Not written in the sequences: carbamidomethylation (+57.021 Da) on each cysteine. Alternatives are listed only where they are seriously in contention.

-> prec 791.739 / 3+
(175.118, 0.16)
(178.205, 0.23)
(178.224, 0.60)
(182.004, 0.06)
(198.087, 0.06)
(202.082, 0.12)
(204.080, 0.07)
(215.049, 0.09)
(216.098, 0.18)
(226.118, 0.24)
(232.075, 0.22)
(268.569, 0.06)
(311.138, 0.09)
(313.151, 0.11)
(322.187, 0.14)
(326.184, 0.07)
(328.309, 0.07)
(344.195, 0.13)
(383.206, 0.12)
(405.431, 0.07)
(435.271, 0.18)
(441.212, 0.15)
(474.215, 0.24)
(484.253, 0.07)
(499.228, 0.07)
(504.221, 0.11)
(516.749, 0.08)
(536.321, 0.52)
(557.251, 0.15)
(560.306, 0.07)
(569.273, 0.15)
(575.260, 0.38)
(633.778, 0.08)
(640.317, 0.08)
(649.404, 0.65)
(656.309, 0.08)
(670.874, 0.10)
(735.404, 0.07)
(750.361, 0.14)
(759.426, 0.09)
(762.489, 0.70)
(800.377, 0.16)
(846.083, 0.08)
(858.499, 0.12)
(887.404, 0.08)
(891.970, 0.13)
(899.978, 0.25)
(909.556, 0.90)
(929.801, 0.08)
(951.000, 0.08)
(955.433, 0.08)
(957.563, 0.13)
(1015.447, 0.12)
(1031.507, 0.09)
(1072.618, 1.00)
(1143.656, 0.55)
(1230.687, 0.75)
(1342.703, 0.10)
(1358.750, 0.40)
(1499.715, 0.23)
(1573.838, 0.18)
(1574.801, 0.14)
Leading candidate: ACK[GG]TPQSQQSAYFLLTLFR (prob. 0.99)
PTMs: a diglycine remnant of ubiquitin on K3
Matched intensity: 71%
Cleavages seen: 16 of 18
From protein: E3 ubiquitin-protein ligase RNF213 (RNF213, Q63HN8)
Protein positions: 4359-4377
Taxon: Homo sapiens
Residues the ladder does not order: A1-C2, P5-Q6
Assignments: y8 at 1072.618 | y7 at 909.556 | y10 at 1230.687 | y6 at 762.489 | y5 at 649.404 | y9 at 1143.656 | y4 at 536.321 | y11 at 1358.750 | b4 at 575.260 | y15++ at 899.978 | b3 at 474.215 | internal-PQ at 226.118 | b2 at 232.075 | y13 at 1573.838 | y3 at 435.271 | internal-QS at 216.098 | y1 at 175.118 | b6 at 800.377 | b4-H2O at 557.251 | internal-PQSQ at 441.212 | y2 at 322.187 | internal-K[GG]T at 344.195 | internal-CK[GG]T at 504.221 | internal-PQS at 313.151 | y11-H2O++ at 670.874 | internal-YF at 311.138 | b7 at 887.404 | b8-H2O++ at 499.228 | a2 at 204.080 | internal-K[GG]T-H2O at 326.184 | internal-QS-H2O at 198.087

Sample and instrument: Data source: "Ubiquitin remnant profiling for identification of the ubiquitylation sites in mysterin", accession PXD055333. Species: Homo sapiens. Sample conditions: strain: HEK293T; material: cells; genotype: mysterin wild type overexpression; extract: K-ε-GG ubiquitin remnant peptide enrichment. The protein sample was treated with trypsin for digestion. Note that the data were acquired on Orbitrap Fusion Lumos with HCD fragmentation.